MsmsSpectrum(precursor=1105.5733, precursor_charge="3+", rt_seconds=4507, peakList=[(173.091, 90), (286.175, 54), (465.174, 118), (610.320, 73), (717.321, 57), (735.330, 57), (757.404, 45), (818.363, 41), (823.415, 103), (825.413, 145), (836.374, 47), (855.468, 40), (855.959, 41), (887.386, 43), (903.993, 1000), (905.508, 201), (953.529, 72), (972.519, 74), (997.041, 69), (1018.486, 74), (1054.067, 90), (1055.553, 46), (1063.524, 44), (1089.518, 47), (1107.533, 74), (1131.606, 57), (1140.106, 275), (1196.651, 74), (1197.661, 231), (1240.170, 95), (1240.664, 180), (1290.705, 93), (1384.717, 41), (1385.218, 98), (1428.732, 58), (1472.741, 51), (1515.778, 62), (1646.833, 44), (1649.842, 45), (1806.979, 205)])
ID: TALSSSGMTSIATNSVPPVSSAAPKPTSWAAIAR
Confidence in the match: 0.90
Modified residues: none
Elemental formula: C143H236N40O48S
Theoretical neutral mass: 3313.6976 Da
Intensity explained: 75%
Observed mass: 3313.698 Da
Assignments: 173.09 b2, 286.18 b3, 717.32 b8-H2O, 735.33 b8, 757.40 y15^2, 818.36 b9-H2O, 836.37 b9, 855.47 y17^2, 903.99 y18^2, 953.53 y19^2, 972.52 y9, 997.04 y20^2, 1018.49 b11-H2O, 1054.07 y21^2, 1089.52 b12-H2O, 1107.53 b12, 1131.61 y23-NH3^2, 1140.11 y23^2, 1196.65 y24^2, 1197.66 y11, 1240.17 y25^2, 1240.66 y25^2+i, 1290.71 y26^2, 1384.72 y28^2, 1385.22 y28^2+i, 1806.98 y18

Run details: The analysed material came from Homo sapiens. Sample conditions: extract: whole proteome; method: triplex SILAC (light/medium/heavy), basic reversed-phase fractionation, Q Exactive; silac mix: light lenalidomide 1 uM, medium lenalidomide 10 uM, heavy DMSO; fraction: 20. Fragmentation type: HCD.